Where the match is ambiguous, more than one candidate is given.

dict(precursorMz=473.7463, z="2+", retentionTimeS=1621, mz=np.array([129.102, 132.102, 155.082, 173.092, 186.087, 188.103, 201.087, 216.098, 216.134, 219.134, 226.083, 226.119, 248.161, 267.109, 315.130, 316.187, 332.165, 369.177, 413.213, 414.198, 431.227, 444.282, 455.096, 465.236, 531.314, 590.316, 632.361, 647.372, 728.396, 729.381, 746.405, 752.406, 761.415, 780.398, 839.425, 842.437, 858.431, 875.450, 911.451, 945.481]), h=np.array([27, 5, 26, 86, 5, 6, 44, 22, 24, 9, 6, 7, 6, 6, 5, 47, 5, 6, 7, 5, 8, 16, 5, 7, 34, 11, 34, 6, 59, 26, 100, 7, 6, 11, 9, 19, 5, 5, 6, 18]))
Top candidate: AENTSKPSL
Probability correct: 0.99
Mods: none
Calculated monoisotopic mass: 945.4767 Da
Precursor mass error: +1.4 ppm
Share of listed intensity explained: 72%
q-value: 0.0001
Species: Homo sapiens
Measured neutral mass: 945.478 Da
Stretches of unproven order: none
Peak labels:
mz,ion
132.102,y(1)
219.134,y(2)
316.187,y(3)
444.282,y(4)
531.314,y(5)
632.361,y(6)
746.405,y(7)
875.450,y(8)
201.087,b(2)
315.130,b(3)
728.396,y(7)-H2O
729.381,y(7)-NH3
173.092,a(2)
465.236,parent-NH3++
188.103,int. NT-CO
216.098,int. NT
216.134,int. SK
431.227,int. NTSK

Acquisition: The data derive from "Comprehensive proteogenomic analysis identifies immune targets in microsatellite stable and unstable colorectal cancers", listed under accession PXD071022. Organism(s): Homo sapiens. Sample details: material: primary tumor tissue (sigmoid colon); clinical group: colon adenocarcinoma; extract: HLA class I peptides (W6/32 immunoprecipitation). Keep in mind that nobody digested this sample with a protease before measuring it. MS/MS acquired on Orbitrap Ascend.